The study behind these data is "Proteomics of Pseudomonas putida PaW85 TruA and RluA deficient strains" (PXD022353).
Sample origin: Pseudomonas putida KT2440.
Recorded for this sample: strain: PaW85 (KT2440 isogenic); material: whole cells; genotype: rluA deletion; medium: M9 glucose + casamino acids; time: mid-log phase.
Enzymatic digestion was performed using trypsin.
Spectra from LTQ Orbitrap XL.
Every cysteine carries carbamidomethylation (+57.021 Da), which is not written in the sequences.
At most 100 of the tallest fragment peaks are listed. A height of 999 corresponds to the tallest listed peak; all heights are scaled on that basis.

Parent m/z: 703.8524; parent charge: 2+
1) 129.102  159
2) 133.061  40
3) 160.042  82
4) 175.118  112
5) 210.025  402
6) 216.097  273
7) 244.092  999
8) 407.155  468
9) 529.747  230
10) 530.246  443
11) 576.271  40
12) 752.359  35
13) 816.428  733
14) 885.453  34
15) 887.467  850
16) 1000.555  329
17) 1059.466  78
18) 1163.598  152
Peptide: DQYLAGANTQVAR [90%]
Formula: C59H95N19O21; Mass error: -3.4 ppm; Share of listed intensity explained: 69%; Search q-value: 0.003; Protein match: Synthetase (PP_1111, Q88NU3); Residues: 19-31; Taxon: Pseudomonas putida; Precursor neutral mass: 1405.690 Da
Fragment annotation: y1 175.118; a2 216.097; b2 244.092; b3 407.155; y8 816.428; y9 887.467; y10 1000.555